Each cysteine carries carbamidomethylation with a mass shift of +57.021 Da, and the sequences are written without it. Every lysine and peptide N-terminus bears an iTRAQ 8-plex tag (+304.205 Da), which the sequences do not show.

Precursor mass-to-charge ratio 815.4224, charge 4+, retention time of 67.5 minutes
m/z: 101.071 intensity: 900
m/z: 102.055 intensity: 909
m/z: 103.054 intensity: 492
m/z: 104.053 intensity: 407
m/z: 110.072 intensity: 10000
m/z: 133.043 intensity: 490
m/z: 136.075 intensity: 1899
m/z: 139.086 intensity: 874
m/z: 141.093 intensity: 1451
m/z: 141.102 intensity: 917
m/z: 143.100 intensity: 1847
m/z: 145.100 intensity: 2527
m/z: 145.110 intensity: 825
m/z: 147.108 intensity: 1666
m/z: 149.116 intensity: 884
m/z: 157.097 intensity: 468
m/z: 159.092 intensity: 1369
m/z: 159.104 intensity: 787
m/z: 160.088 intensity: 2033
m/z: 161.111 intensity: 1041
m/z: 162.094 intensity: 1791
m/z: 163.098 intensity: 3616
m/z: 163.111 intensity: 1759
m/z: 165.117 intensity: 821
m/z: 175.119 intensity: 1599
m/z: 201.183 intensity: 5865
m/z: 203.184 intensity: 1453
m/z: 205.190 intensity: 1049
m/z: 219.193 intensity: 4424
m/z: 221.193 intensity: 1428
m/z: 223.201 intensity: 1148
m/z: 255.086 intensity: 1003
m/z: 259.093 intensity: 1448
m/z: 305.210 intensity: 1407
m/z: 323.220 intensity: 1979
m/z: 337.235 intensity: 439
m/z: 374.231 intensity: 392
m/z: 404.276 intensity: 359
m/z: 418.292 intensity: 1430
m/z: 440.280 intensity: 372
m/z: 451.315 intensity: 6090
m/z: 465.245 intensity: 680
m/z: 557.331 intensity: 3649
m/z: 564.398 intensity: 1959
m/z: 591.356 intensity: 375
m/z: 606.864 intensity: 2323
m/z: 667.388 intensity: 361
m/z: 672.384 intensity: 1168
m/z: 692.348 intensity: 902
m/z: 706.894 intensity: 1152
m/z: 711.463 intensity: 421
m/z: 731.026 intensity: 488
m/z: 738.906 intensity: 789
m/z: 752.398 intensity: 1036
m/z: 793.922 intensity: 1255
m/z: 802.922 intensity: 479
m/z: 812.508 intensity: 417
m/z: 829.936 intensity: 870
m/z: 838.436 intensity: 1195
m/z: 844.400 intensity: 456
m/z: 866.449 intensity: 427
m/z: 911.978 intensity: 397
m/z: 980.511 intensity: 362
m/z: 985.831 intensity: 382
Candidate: LVRPEVDVMCTAFHDNEETFLK, probability 0.99
Elemental formula: C130[13C]14H228N36[15N]2O43S2
Theoretical neutral mass: 3257.6674 Da
Mass error: -2.1 ppm
Share of listed intensity explained: 40%
Cleavages seen: 15 of 21
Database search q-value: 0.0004
Protein match: Albumin (ALB, P02768)
Precursor neutral mass: 3257.660 Da
Labelled peaks: 102.06: imm E; 104.05: imm M; 110.07: imm H; 133.04: imm C(cam); 305.21: cleaved tag; 337.24: b3^2; 418.29: b1; 451.32: y1; 557.33: b7^2; 564.40: y2; 606.86: b8^2; 672.38: b9^2; 692.35: b15^3; 711.46: y3; 752.40: b10^2; 793.92: b11-H2O^2; 802.92: b11^2; 812.51: y4; 829.94: b12-NH3^2; 838.44: b12^2; 911.98: b13^2; 980.51: b14^2

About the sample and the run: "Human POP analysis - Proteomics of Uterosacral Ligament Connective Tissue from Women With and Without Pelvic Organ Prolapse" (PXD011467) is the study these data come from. The sample was prepared from Homo sapiens. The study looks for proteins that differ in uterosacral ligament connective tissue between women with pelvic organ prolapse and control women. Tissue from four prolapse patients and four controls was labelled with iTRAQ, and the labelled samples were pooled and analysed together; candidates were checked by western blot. Sample conditions: material: uterosacral ligament connective tissue. Digestion was done with trypsin. Instrument = Q Exactive.